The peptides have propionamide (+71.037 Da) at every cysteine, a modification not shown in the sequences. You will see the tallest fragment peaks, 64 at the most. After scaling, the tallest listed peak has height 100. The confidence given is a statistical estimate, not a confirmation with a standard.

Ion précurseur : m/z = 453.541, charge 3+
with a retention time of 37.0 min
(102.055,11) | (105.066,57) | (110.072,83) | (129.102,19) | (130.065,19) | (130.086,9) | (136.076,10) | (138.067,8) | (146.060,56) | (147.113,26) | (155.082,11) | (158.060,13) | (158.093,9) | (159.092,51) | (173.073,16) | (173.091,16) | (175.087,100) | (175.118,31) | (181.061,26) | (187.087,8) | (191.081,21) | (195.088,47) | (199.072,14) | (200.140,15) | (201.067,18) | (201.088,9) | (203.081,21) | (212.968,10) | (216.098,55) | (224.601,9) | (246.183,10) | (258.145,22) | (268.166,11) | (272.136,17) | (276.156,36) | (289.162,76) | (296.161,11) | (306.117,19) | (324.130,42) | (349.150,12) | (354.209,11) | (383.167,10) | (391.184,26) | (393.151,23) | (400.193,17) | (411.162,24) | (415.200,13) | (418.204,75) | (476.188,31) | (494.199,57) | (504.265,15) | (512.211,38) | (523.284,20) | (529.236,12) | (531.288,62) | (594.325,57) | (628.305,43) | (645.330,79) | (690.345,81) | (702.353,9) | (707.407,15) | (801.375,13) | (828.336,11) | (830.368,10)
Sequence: HGESTW[Oxidation]NLENR
Conf.: 90%
Modifications: oxidation on W6 | Monoisotopic mass: 1357.6011 Da | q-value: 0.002 | Neutral mass: 1357.601 Da
Labelled peaks: y(1) +R at 175.12, y(2) +N at 289.16, y(3) +E at 418.20, y(4) +L at 531.29, y(5) +N at 645.33, b(2) +HG at 195.09, b(3) +E at 324.13, b(4) +S at 411.16, b(5) +T at 512.21, y(1)-17 at 158.09, y(2)-17 at 272.14, y(3)-18 at 400.19, y(5)-17 at 628.31, y(6)-18^2+ at 415.20, b(3)-18 at 306.12, b(4)-18 at 393.15, b(5)-18 at 494.20, a(4) at 383.17, immonium E at 102.06, immonium H at 110.07, immonium W at 159.09

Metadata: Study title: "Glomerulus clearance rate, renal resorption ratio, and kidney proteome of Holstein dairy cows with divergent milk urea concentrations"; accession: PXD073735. Sample origin: Bos taurus. Sample details: strain: German Holstein; material: kidney cortex and medulla; medium: total mixed ration, 15% crude protein. Protein digestion was performed with trypsin. Mass spectrometer used: Q Exactive HF.